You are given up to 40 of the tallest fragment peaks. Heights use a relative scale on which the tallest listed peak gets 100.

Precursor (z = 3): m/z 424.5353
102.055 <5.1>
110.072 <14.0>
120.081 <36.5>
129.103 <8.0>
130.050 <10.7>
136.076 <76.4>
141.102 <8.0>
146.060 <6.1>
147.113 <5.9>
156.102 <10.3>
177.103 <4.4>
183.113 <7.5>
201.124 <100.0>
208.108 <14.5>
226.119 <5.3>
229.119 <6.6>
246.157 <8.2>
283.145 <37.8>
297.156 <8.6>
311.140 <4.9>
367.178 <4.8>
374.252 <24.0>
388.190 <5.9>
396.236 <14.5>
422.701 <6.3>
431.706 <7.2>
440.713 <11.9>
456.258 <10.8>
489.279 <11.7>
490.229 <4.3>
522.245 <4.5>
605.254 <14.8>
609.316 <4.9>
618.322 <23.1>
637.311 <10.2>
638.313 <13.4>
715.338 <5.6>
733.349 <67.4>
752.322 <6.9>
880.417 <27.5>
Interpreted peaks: 147.113 is y1+ | 374.252 is y3+ | 489.279 is y4+ | 618.322 is y5+ | 733.349 is y6+ | 367.178 is y6++ | 880.417 is y7+ | 440.713 is y7++ | 522.245 is y8++ | 229.119 is b2+ | 129.103 is y1-H2O+ | 715.338 is y6-H2O+ | 431.706 is y7-H2O++ | 201.124 is a2+ | 283.145 is internal YF-CO | 311.140 is internal YF | 102.055 is imm E | 120.081 is imm F | 136.076 is imm Y
Ranked matches:
- DIYFN(+0.98)EDARK	almost certain
Mods: deamidation on N5
Chemical formula: C56H82N14O20
Precursor mass error: +0.9 ppm
Intensity explained: 71%
Cleavages seen: 7 of 9
Measured neutral mass: 1270.584 Da
Residues the ladder does not order: D1-I2, A8-R9

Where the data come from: The sample derives from Borreliella burgdorferi.